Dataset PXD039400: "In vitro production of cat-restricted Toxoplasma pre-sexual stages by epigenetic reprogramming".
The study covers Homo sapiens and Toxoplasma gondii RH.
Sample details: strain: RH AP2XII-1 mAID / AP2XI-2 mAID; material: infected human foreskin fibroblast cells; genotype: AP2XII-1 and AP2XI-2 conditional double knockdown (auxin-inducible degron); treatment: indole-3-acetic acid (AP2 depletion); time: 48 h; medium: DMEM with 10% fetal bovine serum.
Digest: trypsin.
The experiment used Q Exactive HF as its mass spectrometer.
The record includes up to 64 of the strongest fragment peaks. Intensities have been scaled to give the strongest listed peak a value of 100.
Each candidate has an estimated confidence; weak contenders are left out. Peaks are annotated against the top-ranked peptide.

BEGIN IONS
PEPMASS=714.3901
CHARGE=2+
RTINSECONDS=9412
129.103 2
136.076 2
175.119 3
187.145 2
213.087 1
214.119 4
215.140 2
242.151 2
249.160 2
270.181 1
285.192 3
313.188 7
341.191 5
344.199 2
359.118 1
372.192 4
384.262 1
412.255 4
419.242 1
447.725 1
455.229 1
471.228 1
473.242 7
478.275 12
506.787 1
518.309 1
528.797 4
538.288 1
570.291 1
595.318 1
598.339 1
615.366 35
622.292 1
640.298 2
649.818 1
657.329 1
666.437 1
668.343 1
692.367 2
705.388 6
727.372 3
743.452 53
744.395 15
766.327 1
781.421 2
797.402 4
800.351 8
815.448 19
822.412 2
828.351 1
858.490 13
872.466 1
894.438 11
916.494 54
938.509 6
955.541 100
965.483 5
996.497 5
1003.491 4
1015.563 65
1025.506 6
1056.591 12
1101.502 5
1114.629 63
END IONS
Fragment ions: {"y1 +R": 175.119, "y3 +ML": 419.242, "y4 +V": 518.309, "y5 +P": 615.366, "y6 +K": 743.452, "y7 +D": 858.490, "y8 +P": 955.541, "y8^2": 478.275, "y9 +T": 1056.591, "y9^2": 528.797, "b3 +[Gln->pyro-Glu]-QFL": 372.192, "b4 +T": 473.242, "b5 +P": 570.291, "y5-NH3": 598.339, "y8-NH3": 938.509, "b4-H2O": 455.229, "a3": 344.199, "p-H2O^2": 705.388, "internal LT-CO": 187.145, "internal PD": 213.087, "internal LT": 215.140, "internal PDKPVM": 668.343}
Possible identities:
1. [Gln->pyro-Glu]-QFLTPDKPVMLR - 0.99
Mods: cyclisation to pyroglutamate on the N-terminus | Chemical formula: C66H106N16O17S | Theoretical neutral mass: 1426.7643 Da | Precursor mass error: +1.0 ppm | Share of listed intensity explained: 46% | Bonds covered: 8 of 11 | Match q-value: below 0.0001 | Protein: Cytochrome p450 superfamily protein (BN1205_100900, A0A125YN28) | Residues whose order the peaks leave open: Q1-L3, M10-L11